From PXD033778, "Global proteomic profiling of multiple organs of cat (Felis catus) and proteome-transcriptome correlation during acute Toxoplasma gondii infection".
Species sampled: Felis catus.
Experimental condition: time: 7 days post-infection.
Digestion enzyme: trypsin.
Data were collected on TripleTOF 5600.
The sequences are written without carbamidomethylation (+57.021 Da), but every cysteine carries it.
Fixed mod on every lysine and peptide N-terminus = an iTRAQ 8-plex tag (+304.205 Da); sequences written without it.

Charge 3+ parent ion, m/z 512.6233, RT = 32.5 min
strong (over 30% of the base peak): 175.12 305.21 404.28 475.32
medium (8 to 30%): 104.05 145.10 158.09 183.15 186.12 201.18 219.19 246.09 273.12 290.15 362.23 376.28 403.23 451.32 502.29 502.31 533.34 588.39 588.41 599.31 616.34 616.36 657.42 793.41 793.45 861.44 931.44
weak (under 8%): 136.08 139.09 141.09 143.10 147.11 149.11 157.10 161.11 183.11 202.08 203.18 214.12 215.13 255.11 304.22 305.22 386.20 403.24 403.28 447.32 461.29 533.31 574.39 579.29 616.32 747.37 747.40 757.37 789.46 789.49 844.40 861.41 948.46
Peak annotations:
175.12  y(1)+ +R
290.15  y(2)+ +D
403.23  y(3)+ +I
502.29  y(4)+ +V
616.34  y(5)+ +N
747.37  y(6)+ +M
861.41  y(7)+ +N
948.46  y(8)+ +S
404.28  b(1)+ +V
475.32  b(2)+ +A
588.41  b(3)+ +L
789.49  b(5)+ +SN
158.09  y(1)-NH3+
273.12  y(2)-NH3+
386.20  y(3)-NH3+
599.31  y(5)-NH3+
844.40  y(7)-NH3+
931.44  y(8)-NH3+
657.42  b(4)-H2O+
376.28  a(1)+
447.32  a(2)+
186.12  internal-NV-CO
202.08  internal-SN
214.12  internal-NV
246.09  internal-NM
104.05  M immonium
Peptide matches:
1. VALSNMNVIDR | almost certain
Chemical formula: C58[13C]7H114N19[15N]O20S
Theoretical neutral mass: 1534.8444 Da
Intensity explained: 60%
Cleavages seen: 10 of 10
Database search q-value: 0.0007
Taxon: Felis catus